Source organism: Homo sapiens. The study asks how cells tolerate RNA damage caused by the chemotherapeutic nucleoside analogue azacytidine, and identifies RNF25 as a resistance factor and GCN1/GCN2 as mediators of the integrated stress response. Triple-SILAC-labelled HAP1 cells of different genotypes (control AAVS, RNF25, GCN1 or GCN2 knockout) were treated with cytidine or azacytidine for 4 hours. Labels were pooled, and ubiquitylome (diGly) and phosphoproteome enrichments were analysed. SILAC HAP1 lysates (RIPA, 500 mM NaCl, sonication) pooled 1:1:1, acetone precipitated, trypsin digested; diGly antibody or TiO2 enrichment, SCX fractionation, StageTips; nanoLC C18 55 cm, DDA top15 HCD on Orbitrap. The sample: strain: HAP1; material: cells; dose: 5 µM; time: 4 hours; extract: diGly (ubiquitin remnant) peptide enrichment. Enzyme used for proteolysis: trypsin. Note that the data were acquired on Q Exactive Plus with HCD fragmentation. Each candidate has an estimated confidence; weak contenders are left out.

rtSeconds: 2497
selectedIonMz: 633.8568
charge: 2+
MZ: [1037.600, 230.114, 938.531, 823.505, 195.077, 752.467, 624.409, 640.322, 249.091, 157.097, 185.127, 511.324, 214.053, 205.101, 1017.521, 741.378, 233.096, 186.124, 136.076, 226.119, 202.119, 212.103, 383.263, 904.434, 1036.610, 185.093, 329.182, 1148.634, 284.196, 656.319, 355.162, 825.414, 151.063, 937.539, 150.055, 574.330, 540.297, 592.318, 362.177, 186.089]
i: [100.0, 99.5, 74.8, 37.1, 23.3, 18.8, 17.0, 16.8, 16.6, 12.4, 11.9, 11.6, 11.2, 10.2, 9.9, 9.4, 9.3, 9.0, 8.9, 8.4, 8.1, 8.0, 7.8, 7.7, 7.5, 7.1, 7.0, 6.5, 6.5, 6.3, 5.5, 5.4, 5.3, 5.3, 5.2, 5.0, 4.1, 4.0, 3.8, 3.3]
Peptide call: TQVDAQLQVVR[Label:13C(6)15N(4)] - 99%
Mass error: +1.8 ppm
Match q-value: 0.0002
Source protein: E3 ubiquitin-protein ligase BRE1A (RNF20, Q5VTR2)
Species: Homo sapiens
Observed mass: 1265.699 Da
Residues the ladder does not order: T1-Q2
Peak identities: y1 (185.127), a2 (202.119), b2-H2O (212.103), b2 (230.114), y2 (284.196), b3 (329.182), y3 (383.263), y4 (511.324), y10-H2O++ (574.330), y5 (624.409), y6 (752.467), y7 (823.505), y8 (938.531), y9 (1037.600), y10-NH3 (1148.634)